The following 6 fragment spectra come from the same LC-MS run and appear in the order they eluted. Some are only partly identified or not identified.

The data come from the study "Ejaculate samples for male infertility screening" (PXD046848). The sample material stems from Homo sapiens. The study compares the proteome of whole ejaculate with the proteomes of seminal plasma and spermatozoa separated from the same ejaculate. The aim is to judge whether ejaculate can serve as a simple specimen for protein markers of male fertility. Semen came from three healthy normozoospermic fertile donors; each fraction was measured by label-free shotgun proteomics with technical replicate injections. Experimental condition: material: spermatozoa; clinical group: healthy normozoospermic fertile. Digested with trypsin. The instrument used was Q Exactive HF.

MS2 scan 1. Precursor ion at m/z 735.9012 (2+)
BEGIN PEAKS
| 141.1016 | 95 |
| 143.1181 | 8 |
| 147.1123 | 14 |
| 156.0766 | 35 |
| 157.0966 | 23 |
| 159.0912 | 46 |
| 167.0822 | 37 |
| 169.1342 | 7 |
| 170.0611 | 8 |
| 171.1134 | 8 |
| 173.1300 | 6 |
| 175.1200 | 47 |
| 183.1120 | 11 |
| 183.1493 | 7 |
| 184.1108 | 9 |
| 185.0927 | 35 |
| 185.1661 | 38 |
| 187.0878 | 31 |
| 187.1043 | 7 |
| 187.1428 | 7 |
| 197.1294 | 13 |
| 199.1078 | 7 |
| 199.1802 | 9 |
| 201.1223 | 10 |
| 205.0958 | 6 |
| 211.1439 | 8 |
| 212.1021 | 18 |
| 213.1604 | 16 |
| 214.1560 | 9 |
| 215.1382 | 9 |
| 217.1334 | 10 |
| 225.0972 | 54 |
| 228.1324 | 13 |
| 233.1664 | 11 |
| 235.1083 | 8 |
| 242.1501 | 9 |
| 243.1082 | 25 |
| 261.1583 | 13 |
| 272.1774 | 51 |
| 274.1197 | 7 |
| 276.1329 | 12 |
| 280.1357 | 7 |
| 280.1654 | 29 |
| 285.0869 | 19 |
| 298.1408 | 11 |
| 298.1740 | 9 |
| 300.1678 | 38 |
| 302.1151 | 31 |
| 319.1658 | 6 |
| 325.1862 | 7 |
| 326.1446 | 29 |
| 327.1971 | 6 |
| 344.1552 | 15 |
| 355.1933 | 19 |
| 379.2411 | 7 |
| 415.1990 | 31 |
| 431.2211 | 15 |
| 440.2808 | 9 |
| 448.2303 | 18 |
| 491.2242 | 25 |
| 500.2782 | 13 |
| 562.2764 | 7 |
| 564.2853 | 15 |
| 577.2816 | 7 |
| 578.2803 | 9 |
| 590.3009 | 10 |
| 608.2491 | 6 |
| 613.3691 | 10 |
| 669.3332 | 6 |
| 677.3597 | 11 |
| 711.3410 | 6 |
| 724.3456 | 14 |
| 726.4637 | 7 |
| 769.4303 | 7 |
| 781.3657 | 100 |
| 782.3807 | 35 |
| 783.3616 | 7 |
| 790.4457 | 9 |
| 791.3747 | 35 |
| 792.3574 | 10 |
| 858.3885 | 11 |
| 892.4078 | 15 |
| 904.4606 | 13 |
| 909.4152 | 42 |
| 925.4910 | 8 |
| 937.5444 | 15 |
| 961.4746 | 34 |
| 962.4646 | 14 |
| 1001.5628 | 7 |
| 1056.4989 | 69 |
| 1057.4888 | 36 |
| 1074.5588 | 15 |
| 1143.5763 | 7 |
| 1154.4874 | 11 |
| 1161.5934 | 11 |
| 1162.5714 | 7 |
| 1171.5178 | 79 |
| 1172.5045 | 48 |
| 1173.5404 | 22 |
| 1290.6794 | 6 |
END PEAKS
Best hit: VLPSLGISNVFTSH, 99%
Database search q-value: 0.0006
Annotation:
156.0766 → y1
243.1082 → y2
344.1552 → y3
491.2242 → y4
590.3009 → y5
791.3747 → y7
904.4606 → y8
961.4746 → y9
1074.5588 → y10
1161.5934 → y11
213.1604 → b2
225.0972 → y2-H2O
326.1446 → y3-H2O
1143.5763 → y11-H2O
677.3597 → y13-H2O²⁺
185.1661 → a2

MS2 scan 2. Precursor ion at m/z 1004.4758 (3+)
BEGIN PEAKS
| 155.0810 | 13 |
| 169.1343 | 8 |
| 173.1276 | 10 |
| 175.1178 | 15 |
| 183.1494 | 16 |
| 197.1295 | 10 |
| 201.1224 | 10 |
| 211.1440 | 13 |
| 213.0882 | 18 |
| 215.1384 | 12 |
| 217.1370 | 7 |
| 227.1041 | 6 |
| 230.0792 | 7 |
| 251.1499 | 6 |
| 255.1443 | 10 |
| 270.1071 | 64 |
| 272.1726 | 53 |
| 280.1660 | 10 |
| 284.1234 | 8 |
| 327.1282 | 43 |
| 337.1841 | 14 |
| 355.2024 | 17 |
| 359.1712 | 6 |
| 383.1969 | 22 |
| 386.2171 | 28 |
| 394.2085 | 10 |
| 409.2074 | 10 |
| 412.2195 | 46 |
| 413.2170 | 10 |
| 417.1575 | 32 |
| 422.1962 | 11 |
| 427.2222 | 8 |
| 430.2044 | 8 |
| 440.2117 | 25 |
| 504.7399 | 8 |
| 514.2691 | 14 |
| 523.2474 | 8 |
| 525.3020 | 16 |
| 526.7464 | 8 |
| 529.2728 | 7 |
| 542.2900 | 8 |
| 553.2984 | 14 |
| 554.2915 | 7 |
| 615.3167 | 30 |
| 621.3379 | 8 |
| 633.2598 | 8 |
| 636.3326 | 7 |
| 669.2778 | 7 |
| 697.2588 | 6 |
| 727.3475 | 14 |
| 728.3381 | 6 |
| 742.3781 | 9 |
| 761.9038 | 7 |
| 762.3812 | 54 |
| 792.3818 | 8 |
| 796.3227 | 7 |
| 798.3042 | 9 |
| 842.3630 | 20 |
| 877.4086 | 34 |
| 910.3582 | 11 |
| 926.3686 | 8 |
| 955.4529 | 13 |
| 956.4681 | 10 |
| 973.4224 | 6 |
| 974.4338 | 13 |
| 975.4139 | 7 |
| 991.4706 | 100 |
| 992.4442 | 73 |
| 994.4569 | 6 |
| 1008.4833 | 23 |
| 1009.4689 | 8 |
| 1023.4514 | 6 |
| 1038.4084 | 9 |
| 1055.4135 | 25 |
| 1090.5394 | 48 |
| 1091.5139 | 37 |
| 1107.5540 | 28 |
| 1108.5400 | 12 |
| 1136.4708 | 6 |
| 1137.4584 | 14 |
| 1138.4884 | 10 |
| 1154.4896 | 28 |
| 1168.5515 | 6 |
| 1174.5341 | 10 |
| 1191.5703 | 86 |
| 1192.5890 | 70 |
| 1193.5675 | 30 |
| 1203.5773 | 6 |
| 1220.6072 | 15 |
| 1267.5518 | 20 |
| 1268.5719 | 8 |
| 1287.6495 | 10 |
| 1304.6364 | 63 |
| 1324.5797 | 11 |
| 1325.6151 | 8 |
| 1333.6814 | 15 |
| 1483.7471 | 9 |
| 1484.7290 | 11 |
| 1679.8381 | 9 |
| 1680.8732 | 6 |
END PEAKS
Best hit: MLNYM(ox)EQEVIGPDGIITVN(deam)DFTQNPR, 80%; else MLNYM(ox)EQEVIGPDGIITVNDFTQNPR selected as M+1, 10%
A deamidated peptide is hard to tell from a heavier isotope of the unmodified one.
Annotation under the best match:
175.1178 → y1
272.1726 → y2
386.2171 → y3
514.2691 → y4
615.3167 → y5
762.3812 → y6
877.4086 → y7
992.4442 → y8
1091.5139 → y9
1107.5540 → y20²⁺
359.1712 → b3
669.2778 → b5
798.3042 → b6
926.3686 → b7
1055.4135 → b8
1154.4896 → b9
1267.5518 → b10
1324.5797 → b11
255.1443 → y2-NH3
430.2044 → y7-H2O²⁺
974.4338 → y8-H2O
975.4139 → y8-NH3
1174.5341 → y10-H2O
1287.6495 → y11-H2O
1038.4084 → b8-NH3
1136.4708 → b9-H2O
1137.4584 → b9-NH3
217.1370 → a2
270.1071 → internal GPD
327.1282 → internal GPDG

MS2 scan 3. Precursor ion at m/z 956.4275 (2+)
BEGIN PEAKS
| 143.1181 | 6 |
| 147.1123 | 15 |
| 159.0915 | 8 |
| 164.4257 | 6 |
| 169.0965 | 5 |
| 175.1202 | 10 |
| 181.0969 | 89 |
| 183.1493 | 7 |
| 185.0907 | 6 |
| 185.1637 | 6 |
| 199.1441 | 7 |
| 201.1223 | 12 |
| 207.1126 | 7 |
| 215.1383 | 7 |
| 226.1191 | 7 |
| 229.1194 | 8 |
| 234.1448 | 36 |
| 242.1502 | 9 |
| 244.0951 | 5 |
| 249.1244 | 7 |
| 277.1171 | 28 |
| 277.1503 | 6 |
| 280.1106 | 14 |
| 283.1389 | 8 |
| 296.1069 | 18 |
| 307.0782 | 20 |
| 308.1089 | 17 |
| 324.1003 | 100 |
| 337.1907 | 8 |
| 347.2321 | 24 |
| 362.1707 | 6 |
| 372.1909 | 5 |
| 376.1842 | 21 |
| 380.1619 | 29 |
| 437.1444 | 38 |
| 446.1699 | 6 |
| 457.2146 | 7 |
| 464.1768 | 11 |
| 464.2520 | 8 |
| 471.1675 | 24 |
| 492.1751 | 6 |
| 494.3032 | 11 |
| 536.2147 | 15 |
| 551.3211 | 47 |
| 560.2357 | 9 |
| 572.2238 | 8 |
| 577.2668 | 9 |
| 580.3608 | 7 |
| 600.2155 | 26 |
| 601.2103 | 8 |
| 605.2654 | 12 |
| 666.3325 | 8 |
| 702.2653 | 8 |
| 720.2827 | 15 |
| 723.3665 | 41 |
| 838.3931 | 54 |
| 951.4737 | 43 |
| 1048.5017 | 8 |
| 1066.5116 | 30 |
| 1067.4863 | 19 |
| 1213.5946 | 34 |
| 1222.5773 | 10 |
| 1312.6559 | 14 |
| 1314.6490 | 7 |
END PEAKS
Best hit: YC(cam)FEVFDLN(deam)GDGFISK, 99%
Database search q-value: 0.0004
Annotation:
147.1123 → y1
234.1448 → y2
347.2321 → y3
494.3032 → y4
551.3211 → y5
666.3325 → y6
723.3665 → y7
838.3931 → y8
951.4737 → y9
1066.5116 → y10
1213.5946 → y11
1312.6559 → y12
324.1003 → b2
471.1675 → b3
600.2155 → b4
1048.5017 → y10-H2O
296.1069 → a2
201.1223 → internal IS
229.1194 → internal EV
249.1244 → internal FE-CO
277.1171 → internal FE
280.1106 → internal C(cam)F-CO
308.1089 → internal C(cam)F
362.1707 → internal VFD
376.1842 → internal FEV
536.2147 → internal C(cam)FEV

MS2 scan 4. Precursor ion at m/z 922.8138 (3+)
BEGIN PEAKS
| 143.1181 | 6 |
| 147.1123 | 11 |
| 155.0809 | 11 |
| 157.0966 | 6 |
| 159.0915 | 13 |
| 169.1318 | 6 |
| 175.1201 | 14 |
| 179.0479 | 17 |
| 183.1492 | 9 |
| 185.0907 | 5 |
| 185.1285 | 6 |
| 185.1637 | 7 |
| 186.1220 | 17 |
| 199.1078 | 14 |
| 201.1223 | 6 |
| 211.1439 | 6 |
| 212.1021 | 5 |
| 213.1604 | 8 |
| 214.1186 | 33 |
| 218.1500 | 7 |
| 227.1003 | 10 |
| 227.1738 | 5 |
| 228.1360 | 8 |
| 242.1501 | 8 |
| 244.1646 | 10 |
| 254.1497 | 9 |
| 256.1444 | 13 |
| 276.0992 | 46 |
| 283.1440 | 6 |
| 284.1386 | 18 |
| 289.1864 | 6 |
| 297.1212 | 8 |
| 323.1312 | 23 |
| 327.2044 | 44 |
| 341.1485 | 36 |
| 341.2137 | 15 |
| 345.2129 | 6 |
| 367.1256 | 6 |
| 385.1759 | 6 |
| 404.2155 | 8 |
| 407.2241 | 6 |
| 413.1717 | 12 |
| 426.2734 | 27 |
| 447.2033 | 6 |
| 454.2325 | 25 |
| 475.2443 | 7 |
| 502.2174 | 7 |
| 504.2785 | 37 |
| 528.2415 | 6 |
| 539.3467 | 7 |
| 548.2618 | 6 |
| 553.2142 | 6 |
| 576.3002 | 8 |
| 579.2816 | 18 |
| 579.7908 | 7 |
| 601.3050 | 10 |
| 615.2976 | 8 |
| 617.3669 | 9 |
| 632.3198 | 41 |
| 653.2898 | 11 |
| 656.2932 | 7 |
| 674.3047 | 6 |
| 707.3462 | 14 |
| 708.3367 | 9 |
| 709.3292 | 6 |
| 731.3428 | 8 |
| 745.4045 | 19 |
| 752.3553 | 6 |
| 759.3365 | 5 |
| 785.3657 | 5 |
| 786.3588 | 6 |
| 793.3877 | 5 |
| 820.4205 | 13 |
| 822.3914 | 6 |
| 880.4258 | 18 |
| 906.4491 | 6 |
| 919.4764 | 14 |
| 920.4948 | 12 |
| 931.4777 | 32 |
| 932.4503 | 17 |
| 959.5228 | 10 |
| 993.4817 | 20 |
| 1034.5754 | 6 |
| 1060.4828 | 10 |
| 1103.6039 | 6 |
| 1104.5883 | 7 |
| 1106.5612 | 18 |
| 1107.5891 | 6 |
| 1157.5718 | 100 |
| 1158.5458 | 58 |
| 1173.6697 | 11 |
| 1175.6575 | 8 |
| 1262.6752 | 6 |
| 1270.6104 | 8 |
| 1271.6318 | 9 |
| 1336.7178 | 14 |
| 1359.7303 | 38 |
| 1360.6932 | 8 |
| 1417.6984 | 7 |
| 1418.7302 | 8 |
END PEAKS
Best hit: NVLVIGTTGTQTYFLPEGELPLC(cam)SR selected as M+1, 90%
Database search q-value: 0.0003
Annotation:
175.1201 → y1
632.3198 → y5
745.4045 → y6
931.4777 → y8
1157.5718 → y10
579.2816 → y10²⁺
1417.6984 → y12
214.1186 → b2
327.2044 → b3
426.2734 → b4
539.3467 → b5
615.2976 → y5-NH3
186.1220 → a2

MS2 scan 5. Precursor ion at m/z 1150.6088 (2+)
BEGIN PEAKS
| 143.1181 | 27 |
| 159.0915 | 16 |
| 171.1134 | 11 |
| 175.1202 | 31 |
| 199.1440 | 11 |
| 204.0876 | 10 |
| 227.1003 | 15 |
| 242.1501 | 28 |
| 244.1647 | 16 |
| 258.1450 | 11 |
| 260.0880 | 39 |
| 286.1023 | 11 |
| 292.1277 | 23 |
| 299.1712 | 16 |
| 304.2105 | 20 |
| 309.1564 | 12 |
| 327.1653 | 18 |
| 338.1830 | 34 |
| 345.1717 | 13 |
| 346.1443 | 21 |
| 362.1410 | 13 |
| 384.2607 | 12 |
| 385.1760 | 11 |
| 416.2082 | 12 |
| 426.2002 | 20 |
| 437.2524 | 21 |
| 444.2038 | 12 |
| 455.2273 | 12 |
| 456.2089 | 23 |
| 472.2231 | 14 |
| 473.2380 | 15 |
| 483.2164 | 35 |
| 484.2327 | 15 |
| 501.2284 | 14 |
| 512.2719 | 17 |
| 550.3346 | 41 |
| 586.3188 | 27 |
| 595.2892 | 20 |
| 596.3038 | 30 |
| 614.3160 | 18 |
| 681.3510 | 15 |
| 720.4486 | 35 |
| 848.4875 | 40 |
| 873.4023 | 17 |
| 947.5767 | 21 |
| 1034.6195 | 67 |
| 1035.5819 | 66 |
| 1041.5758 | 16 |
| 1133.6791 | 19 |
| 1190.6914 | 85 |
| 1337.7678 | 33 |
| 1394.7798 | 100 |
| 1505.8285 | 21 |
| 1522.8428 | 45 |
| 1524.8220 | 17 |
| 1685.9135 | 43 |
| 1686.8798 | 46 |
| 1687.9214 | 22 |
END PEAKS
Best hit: SDGIAGLYQGFGVSVQGIIVYR selected as M+1, 99%
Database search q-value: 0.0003
Annotation:
175.1202 → y1
338.1830 → y2
437.2524 → y3
550.3346 → y4
720.4486 → y6
848.4875 → y7
947.5767 → y8
1034.6195 → y9
1133.6791 → y10
1190.6914 → y11
1337.7678 → y12
1394.7798 → y13
1522.8428 → y14
1685.9135 → y15
260.0880 → b3
444.2038 → b5
501.2284 → b6
614.3160 → b7
1505.8285 → y14-NH3
426.2002 → b5-H2O
483.2164 → b6-H2O
596.3038 → b7-H2O
473.2380 → a6
586.3188 → a7
143.1181 → internal GI-CO
171.1134 → internal GI
242.1501 → internal GIA
292.1277 → internal YQ
299.1712 → internal QGI

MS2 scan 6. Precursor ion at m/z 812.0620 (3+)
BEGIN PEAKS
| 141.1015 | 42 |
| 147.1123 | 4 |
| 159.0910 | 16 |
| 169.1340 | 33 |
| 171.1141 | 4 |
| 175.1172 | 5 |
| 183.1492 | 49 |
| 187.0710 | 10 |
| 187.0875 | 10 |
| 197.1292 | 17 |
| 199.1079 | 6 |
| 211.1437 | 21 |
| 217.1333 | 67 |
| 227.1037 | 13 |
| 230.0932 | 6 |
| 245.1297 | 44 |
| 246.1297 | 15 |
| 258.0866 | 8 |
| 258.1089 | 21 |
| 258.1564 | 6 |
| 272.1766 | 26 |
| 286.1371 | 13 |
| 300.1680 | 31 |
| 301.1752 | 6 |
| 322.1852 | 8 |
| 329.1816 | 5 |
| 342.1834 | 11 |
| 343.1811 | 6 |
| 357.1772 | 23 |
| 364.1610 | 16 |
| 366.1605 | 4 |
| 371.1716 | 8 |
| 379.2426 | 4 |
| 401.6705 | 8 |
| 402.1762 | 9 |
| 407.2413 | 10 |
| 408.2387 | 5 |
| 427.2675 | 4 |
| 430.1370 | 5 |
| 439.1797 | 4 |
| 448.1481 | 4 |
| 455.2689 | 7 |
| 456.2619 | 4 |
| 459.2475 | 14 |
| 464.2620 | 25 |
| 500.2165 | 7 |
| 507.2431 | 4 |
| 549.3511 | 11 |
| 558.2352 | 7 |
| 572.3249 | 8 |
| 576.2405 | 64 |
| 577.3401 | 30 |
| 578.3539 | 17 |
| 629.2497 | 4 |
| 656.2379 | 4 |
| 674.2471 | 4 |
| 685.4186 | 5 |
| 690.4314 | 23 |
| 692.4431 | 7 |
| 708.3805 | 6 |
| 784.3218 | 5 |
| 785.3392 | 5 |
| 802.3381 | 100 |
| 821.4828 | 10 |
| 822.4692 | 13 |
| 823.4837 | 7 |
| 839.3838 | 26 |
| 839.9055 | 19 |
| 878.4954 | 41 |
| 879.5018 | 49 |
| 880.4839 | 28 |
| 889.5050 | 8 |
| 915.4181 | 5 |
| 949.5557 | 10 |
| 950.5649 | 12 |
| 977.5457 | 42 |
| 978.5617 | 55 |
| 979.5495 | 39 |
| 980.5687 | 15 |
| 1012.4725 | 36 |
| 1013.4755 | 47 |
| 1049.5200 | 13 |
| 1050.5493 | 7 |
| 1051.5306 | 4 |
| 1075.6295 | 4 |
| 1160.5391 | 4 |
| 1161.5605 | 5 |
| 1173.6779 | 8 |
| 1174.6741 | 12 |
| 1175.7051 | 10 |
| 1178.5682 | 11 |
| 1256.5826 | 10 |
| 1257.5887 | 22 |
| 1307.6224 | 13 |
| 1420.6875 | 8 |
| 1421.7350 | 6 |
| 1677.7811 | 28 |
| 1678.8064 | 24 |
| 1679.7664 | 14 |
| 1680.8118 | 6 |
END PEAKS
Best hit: IWVDAAVPC(cam)LEEC(cam)GFLLHFR selected as M+2, 90%
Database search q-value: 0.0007
Annotation:
175.1172 → y1
322.1852 → y2
459.2475 → y3
572.3249 → y4
685.4186 → y5
889.5050 → y7
1049.5200 → y8
1178.5682 → y9
1307.6224 → y10
1420.6875 → y11
1677.7811 → y13
839.3838 → y13²⁺
300.1680 → b2
1012.4725 → b9
408.2387 → y6-NH3²⁺
1160.5391 → y9-H2O
1161.5605 → y9-NH3
272.1766 → a2
159.0910 → immonium W
1013.4755 → b9 13C